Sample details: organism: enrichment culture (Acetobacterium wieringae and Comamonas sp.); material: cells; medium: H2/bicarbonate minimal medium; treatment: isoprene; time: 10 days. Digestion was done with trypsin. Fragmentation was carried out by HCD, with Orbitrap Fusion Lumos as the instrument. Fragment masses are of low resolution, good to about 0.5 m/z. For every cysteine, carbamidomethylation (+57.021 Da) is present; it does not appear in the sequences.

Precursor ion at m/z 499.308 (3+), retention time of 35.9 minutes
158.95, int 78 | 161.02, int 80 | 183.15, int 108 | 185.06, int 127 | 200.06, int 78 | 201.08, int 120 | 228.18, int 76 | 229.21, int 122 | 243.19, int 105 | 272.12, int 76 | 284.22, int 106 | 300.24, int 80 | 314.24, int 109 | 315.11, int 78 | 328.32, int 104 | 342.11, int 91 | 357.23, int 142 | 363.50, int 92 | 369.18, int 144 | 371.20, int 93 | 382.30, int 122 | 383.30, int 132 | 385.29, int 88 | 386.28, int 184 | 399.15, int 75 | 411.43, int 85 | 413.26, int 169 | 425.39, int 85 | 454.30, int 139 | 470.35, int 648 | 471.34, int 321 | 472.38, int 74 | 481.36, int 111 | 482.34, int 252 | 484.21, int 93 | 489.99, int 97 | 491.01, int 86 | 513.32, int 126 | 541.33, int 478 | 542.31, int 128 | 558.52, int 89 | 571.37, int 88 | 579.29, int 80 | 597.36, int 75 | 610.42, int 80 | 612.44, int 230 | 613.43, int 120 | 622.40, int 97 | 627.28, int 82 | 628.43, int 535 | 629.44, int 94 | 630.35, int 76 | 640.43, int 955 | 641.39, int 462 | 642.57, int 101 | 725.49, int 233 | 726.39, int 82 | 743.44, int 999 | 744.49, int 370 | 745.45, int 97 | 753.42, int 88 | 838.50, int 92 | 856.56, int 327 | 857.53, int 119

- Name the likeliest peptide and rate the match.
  {"KVEIAVIDGTPLLK": "99%"}

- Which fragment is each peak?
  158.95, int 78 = n/a | 161.02, int 80 = n/a | 183.15, int 108 = n/a | 185.06, int 127 = n/a | 200.06, int 78 = a2 | 201.08, int 120 = n/a | 228.18, int 76 = b2 | 229.21, int 122 = n/a | 243.19, int 105 = y2-NH3 | 272.12, int 76 = n/a | 284.22, int 106 = n/a | 300.24, int 80 = n/a | 314.24, int 109 = n/a | 315.11, int 78 = n/a | 328.32, int 104 = n/a | 342.11, int 91 = n/a | 357.23, int 142 = b3 | 363.50, int 92 = n/a | 369.18, int 144 = n/a | 371.20, int 93 = n/a | 382.30, int 122 = n/a | 383.30, int 132 = n/a | 385.29, int 88 = n/a | 386.28, int 184 = n/a | 399.15, int 75 = n/a | 411.43, int 85 = n/a | 413.26, int 169 = n/a | 425.39, int 85 = n/a | 454.30, int 139 = b9-H2O++ | 470.35, int 648 = y4 or b4 | 471.34, int 321 = n/a | 472.38, int 74 = n/a | 481.36, int 111 = n/a | 482.34, int 252 = n/a | 484.21, int 93 = n/a | 489.99, int 97 = n/a | 491.01, int 86 = n/a | 513.32, int 126 = n/a | 541.33, int 478 = b5 | 542.31, int 128 = b5 M+1 | 558.52, int 89 = n/a | 571.37, int 88 = y5 | 579.29, int 80 = n/a | 597.36, int 75 = n/a | 610.42, int 80 = n/a | 612.44, int 230 = a6 | 613.43, int 120 = n/a | 622.40, int 97 = b6-H2O | 627.28, int 82 = n/a | 628.43, int 535 = y6 | 629.44, int 94 = y6 M+1 | 630.35, int 76 = n/a | 640.43, int 955 = b6 | 641.39, int 462 = b6 M+1 | 642.57, int 101 = n/a | 725.49, int 233 = n/a | 726.39, int 82 = n/a | 743.44, int 999 = y7 | 744.49, int 370 = y7 M+1 | 745.45, int 97 = n/a | 753.42, int 88 = b7 | 838.50, int 92 = n/a | 856.56, int 327 = y8 | 857.53, int 119 = y8 M+1

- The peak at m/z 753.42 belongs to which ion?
  The signal at m/z 753.42 corresponds to b7, namely the first 7 residues (KVEIAVI), charge 1+.

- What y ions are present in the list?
  y5, y6, y7 and y8.